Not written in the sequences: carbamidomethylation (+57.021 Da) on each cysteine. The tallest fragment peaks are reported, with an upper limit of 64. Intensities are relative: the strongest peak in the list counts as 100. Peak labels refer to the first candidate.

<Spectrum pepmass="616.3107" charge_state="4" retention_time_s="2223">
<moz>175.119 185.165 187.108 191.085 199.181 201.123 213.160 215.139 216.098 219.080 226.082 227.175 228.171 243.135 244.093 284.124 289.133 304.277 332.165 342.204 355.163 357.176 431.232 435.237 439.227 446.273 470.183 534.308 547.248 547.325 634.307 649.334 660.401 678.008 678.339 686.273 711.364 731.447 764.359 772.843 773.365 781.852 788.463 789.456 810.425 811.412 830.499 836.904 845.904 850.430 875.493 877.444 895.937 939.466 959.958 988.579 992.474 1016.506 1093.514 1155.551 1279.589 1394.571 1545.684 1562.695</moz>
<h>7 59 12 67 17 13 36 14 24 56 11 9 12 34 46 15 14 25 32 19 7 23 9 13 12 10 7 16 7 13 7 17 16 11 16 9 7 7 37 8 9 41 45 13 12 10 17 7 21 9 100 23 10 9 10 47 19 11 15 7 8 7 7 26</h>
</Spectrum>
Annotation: 435.24 y3, 534.31 y4, 649.33 y5, 764.36 y6, 877.44 y7, 439.23 y7 2+, 992.47 y8, 1093.51 y9, 1279.59 y11, 1562.70 y14, 781.85 y14 2+, 845.90 y15 2+, 959.96 y17 2+, 1016.51 y18 2+, 678.01 y18 3+, 219.08 b2, 332.17 b3, 431.23 b4, 1545.68 y14-NH3, 772.84 y14-H2O 2+, 836.90 y15-H2O 2+, 191.09 a2, 284.12 int. PAD, 342.20 int. VIE, 355.16 int. PADA, 678.34 y18 3+ isotope
Peptide matches:
#1 SMLVIEVKPADADTDLDDVCKK (0.99)
Formula: C104H176N26O38S2
Theoretical neutral mass: 2461.2080 Da
Cleavages seen: 14 of 21
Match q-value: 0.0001
Protein: EF-1 guanine nucleotide exchange domain-containing protein (TGGT1_219140, A0A125YHV0)
Protein's organism: Toxoplasma gondii
Observed mass: 2461.214 Da

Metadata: In terms of species, the sample is from Toxoplasma gondii GT1. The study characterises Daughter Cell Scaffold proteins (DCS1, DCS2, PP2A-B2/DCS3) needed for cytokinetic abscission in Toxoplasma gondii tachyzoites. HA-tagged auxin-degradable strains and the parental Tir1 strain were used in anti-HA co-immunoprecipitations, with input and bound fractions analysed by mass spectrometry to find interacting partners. Conditions of this sample: material: tachyzoites. The protease used was trypsin. Analysis was carried out on Q Exactive.